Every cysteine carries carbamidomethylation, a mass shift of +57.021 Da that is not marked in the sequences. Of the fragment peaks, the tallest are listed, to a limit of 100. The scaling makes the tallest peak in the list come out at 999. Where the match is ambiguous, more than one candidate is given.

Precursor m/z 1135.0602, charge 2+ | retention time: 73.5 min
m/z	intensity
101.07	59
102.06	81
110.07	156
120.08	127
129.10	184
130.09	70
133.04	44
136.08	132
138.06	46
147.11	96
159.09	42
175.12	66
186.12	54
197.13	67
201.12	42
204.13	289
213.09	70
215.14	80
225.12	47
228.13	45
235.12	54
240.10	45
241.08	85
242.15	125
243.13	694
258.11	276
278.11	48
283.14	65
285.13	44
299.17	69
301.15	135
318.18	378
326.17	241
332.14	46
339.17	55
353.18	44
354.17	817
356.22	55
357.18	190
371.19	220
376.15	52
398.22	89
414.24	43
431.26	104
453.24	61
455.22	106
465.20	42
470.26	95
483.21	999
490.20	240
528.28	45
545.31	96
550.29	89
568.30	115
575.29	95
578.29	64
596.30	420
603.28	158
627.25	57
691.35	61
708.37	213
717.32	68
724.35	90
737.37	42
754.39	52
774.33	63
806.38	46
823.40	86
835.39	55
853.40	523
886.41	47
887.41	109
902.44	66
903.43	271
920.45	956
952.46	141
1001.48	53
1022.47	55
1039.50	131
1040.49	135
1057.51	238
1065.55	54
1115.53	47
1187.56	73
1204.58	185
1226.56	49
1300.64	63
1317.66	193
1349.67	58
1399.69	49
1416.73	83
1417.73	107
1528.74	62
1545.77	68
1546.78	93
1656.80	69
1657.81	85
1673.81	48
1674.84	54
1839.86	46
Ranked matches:
#1 (-17.03)-QELEIQEVLFHPDYNINGK: 0.99
PTMs: cyclisation to pyroglutamate on the N-terminus; Error: -0.2 ppm; Bond coverage: 17 of 18; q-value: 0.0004; Species: Zalophus californianus; Observed mass: 2268.106 Da
Assigned peaks: 483.21 -> b4 | 920.45 -> y8 | 354.17 -> b3 | 243.13 -> int EL | 853.40 -> b7 | 596.30 -> b5 | 318.18 -> y3 | 204.13 -> y2 | 258.11 -> int QE | 903.43 -> y8-NH3 | 326.17 -> a3 | 490.20 -> int PDYN | 1057.51 -> y9 | 371.19 -> int EIQ | 708.37 -> y6 | 1317.66 -> y11 | 357.18 -> int QEV | 1204.58 -> y10 | 129.10 -> y1-H2O | 603.28 -> int PDYNI | 110.07 -> H immonium | 952.46 -> b8 | 301.15 -> y3-NH3 | 1040.49 -> y9-H2O M+1 | 136.08 -> Y immonium | 1039.50 -> y9-H2O | 120.08 -> F immonium | 242.15 -> int IQ | 568.30 -> a5 | 1417.73 -> y12 M+1 | 455.22 -> a4 | 431.26 -> y4 | 545.31 -> y5 | 147.11 -> y1 | 470.26 -> int IQEV | 1546.78 -> y13 M+1 | 724.35 -> b6 | 398.22 -> int LFH | 823.40 -> y7 | 241.08 -> b2 | 1657.81 -> y14-NH3 M+1 | 1416.73 -> y12 | 102.06 -> E immonium | 215.14 -> int EL-CO | 1187.56 -> y10-NH3 | 130.09 -> y1-NH3 | 213.09 -> a2 | 1656.80 -> y14-NH3 | 717.32 -> int PDYNIN | 1545.77 -> y13 | 902.44 -> y8-H2O | 578.29 -> b5-H2O | 1300.64 -> y11-NH3 | 1528.74 -> y13-NH3 | 691.35 -> y6-NH3 | 101.07 -> Q immonium | 1349.67 -> b11 | 356.22 -> int LEI | 835.39 -> b7-H2O | 339.17 -> int QEV-H2O | 235.12 -> int HP | 1065.55 -> b9 | 186.12 -> y2-H2O | 376.15 -> int PDY | 1399.69 -> y12-NH3 | 278.11 -> int YN | 225.12 -> int EL-H2O | 806.38 -> y7-NH3 | 528.28 -> y5-NH3 | 228.13 -> int NI | 240.10 -> int QE-H2O | 285.13 -> int FH | 353.18 -> int EIQ-H2O | 414.24 -> y4-NH3 | 465.20 -> b4-H2O

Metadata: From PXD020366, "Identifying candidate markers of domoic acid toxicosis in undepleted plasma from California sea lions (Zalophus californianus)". Species sampled: Zalophus californianus. Plasma diluted, reduced (DTT), alkylated (chloroacetamide), LysC/trypsin digested, C18 spin-column cleanup; nanoLC C18 65 min gradient on Orbitrap Fusion Lumos, positive mode, data-dependent HCD, high-resolution MS1 and MS2, label-free MS1 quantification. Cleavage enzyme: trypsin. Tandem mass spectra were obtained on Orbitrap Fusion Lumos.